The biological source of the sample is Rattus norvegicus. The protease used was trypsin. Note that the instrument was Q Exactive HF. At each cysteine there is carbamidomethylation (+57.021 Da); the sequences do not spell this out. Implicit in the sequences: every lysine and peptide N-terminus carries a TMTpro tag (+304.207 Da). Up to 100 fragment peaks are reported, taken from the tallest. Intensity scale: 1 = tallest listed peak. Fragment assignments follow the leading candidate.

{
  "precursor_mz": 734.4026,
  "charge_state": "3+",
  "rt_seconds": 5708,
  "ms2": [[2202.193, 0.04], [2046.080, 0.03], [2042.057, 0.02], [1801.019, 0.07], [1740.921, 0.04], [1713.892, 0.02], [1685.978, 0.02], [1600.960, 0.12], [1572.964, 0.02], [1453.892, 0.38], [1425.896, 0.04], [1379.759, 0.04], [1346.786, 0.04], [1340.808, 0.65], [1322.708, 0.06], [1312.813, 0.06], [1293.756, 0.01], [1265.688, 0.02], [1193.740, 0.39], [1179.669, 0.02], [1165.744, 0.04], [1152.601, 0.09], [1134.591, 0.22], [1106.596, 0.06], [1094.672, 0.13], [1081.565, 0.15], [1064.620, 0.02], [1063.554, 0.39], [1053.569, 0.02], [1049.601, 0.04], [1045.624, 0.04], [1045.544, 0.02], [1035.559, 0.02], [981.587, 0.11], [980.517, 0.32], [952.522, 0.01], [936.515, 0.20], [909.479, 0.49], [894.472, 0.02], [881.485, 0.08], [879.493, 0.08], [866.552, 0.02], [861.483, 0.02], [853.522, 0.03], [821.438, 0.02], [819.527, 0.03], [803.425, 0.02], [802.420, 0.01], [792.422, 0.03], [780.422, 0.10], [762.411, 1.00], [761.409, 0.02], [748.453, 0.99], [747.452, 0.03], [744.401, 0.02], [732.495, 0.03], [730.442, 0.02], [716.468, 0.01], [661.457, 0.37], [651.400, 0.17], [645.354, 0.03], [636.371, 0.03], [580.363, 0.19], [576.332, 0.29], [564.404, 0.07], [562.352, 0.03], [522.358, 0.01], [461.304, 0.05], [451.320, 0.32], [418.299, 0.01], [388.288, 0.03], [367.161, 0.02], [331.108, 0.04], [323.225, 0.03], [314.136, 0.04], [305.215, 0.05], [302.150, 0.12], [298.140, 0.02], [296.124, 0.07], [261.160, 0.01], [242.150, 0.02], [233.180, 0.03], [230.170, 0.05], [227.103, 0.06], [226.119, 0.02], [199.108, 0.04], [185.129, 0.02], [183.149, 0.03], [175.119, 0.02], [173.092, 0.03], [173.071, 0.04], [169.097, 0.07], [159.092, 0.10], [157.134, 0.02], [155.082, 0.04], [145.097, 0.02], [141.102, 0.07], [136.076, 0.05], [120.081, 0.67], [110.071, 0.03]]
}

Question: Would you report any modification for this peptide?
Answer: No, nothing to report.

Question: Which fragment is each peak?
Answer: 451.32 (y1 +K), 580.36 (y2 +E), 651.40 (y3 +A), 748.45 (y4 +P), 879.49 (y5 +M), 936.52 (y6 +G), 1049.60 (y7 +I), 461.30 (b2 +GV), 576.33 (b3 +D), 762.41 (b4 +W), 909.48 (b5 +F), 980.52 (b6 +A), 1081.57 (b7 +T), 1152.60 (b8 +A), 1265.69 (b9 +I), 1322.71 (b10 +G), 562.35 (y2-18), 730.44 (y4-18), 861.48 (y5-18), 744.40 (b4-18), 1063.55 (b7-18), 1134.59 (b8-18), 881.49 (a5), 952.52 (a6), 1053.57 (a7), 141.10 (internal PA-28), 145.10 (internal AT-28), 155.08 (internal AT-18), 157.13 (internal AI-28), 169.10 (internal PA), 173.09 (internal AT), 185.13 (internal AI), 242.15 (internal AIG), 298.14 (internal PAE), 120.08 (imm. F), 159.09 (imm. W), 305.22 (whole tag)

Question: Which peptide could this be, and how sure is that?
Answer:
* GVDWFATAIGMPAEK: 99%

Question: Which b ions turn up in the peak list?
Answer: b2, b3, b4, b5, b6, b7, b8, b9 and b10.

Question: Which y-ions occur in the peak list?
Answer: y1, y2, y3, y4, y5, y6 and y7.